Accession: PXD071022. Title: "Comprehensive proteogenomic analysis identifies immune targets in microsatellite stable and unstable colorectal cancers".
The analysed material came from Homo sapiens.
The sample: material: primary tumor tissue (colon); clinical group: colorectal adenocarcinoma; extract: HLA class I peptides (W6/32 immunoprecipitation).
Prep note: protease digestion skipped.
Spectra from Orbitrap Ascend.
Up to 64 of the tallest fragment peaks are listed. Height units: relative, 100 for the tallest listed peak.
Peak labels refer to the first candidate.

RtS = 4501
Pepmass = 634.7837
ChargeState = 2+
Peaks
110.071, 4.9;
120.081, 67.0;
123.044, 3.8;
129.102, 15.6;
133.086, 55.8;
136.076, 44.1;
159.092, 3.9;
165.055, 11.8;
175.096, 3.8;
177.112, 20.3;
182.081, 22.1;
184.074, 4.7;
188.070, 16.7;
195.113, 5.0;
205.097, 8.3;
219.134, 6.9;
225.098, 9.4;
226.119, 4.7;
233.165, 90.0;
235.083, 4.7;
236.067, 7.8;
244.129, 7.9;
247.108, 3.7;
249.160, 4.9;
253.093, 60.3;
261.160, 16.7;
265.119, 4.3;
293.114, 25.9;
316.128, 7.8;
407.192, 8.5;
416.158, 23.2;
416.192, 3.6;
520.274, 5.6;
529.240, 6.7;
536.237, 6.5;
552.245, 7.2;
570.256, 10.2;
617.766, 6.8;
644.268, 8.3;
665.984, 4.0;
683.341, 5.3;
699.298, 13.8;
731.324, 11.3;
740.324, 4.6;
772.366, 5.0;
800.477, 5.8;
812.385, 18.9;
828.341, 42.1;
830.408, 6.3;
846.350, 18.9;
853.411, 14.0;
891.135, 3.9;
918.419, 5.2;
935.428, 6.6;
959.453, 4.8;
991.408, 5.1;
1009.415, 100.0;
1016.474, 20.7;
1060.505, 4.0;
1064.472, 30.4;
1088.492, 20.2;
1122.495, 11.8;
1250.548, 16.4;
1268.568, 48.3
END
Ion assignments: 110.071 H immonium, 136.076 Y immonium, 159.092 W immonium, 205.097 y1, 225.098 a2, 235.083 b2-H2O, 253.093 b2, 316.128 y2-H2O, 407.192 DKY internal, 416.158 b3, 520.274 YLDK internal, 529.240 b4, 536.237 DKYE internal, 644.268 b5, 740.324 y5, 772.366 b6, 853.411 y6, 935.428 b7, 1016.474 y7, 1064.472 b8, 1268.568 parent
Proposed peptides:
#1 DHYLDKYEW 99%
Modified residues: none | Precursor neutral mass: 1267.553 Da | Order taken from the database: D1-H2